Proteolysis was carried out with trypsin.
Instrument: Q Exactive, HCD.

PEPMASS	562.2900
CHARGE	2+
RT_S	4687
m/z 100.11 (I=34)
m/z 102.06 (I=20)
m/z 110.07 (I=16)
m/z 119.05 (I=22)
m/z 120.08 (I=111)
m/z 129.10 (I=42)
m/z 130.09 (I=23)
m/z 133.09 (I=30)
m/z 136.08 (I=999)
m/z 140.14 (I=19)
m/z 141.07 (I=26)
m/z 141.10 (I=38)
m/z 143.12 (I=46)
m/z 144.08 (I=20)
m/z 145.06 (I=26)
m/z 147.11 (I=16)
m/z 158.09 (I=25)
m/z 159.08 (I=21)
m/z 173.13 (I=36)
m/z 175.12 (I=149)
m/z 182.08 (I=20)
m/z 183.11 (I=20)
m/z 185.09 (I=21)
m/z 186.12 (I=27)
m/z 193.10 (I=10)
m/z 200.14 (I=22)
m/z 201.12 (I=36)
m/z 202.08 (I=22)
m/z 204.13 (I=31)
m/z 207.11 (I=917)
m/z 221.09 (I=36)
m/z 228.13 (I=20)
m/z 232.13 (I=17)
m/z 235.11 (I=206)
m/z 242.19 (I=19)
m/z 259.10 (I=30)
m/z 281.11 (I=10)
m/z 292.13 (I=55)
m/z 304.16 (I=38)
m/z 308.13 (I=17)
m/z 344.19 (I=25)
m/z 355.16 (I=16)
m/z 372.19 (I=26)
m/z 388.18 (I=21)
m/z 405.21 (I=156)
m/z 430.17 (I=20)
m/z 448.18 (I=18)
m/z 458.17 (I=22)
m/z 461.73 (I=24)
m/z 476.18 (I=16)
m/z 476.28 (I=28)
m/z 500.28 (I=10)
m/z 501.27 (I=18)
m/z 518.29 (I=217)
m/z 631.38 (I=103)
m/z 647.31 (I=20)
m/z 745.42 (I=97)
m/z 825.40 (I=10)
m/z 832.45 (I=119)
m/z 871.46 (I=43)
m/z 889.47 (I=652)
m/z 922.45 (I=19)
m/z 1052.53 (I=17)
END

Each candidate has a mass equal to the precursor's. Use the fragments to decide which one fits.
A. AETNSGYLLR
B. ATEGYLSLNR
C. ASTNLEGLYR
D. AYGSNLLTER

Candidate D, AYGSNLLTER. Counting the matched b and y ions gives 2 for A, 2 for B, 3 for C and 11 for D.

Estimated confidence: 0.99
Interpreted peaks:
* 175.12 = y1
* 304.16 = y2
* 405.21 = y3
* 518.29 = y4
* 631.38 = y5
* 745.42 = y6
* 832.45 = y7
* 889.47 = y8
* 1052.53 = y9
* 235.11 = b2
* 292.13 = b3
* 158.09 = y1-NH3
* 388.18 = y3-NH3
* 500.28 = y4-H2O
* 501.27 = y4-NH3
* 871.46 = y8-H2O
* 476.18 = b5-NH3
* 207.11 = a2
* 145.06 = GS internal
* 193.10 = YG-CO internal
* 200.14 = NL-CO internal
* 202.08 = SN internal
* 221.09 = YG internal
* 228.13 = NL internal
* 259.10 = GSN internal
* 308.13 = YGS internal
* 372.19 = GSNL internal
* 102.06 = E immonium
* 136.08 = Y immonium